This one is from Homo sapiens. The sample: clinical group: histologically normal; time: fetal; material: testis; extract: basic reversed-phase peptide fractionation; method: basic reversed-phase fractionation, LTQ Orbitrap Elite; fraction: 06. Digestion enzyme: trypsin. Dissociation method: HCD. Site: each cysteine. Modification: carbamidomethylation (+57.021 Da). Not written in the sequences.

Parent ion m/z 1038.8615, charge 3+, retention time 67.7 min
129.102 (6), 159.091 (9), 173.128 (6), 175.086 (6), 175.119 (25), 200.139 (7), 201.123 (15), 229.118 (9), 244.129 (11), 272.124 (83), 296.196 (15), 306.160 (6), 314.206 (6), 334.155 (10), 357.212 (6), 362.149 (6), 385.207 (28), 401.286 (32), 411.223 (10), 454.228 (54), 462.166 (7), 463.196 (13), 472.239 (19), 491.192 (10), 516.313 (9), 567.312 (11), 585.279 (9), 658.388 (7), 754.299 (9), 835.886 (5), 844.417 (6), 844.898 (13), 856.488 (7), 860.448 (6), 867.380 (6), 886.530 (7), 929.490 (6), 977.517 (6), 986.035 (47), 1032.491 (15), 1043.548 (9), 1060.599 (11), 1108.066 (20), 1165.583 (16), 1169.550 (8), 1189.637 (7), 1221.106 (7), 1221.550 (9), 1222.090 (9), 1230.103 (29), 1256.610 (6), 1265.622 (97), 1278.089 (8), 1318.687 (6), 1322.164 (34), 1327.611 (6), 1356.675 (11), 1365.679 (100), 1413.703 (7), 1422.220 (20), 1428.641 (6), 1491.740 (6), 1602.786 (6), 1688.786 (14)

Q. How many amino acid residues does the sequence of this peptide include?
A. 26 residues.

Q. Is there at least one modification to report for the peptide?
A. Yes. To be listed: carbamylation on the N-terminus.

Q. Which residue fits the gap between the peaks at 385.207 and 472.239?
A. That is a gap of 87.032, so it matches serine (S) (residue mass 87.032).

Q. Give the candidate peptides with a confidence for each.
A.
1. [Carbamyl]-DIISIAEDEDLRVHFEESSKLEDLLR 0.99

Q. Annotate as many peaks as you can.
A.
- int(IS-CO), 173.128
- y1+, 175.119
- int(IS), 201.123
- int(DL), 229.118
- a2+, 244.129
- b2+, 272.124
- int(IIS-H2O), 296.196
- int(IIS), 314.206
- a3+, 357.212
- b3+, 385.207
- y3+, 401.286
- b4-H2O+, 454.228
- b4+, 472.239
- y4+, 516.313
- b5-H2O+, 567.312
- y7+, 886.530
- y15++, 929.490
- y16-NH3++, 977.517
- y16++, 986.035
- y17++, 1043.548
- y9+, 1060.599
- y18++, 1108.066
- y19++, 1165.583
- y10+, 1189.637
- y20-H2O++, 1221.106
- y20++, 1230.103
- y21-H2O++, 1256.610
- y21++, 1265.622
- y11+, 1318.687
- y22++, 1322.164
- y23-H2O++, 1356.675
- y23++, 1365.679
- y24++, 1422.220

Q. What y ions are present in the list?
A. y1, y3, y4, y7, y9, y10, y11, y15, y16, y17, y18, y19, y20, y21, y22, y23 and y24.

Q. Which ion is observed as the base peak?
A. The signal at m/z 1365.679 corresponds to y23++, namely the last 23 residues (SIAEDEDLRVHFEESSKLEDLLR), charge 2+.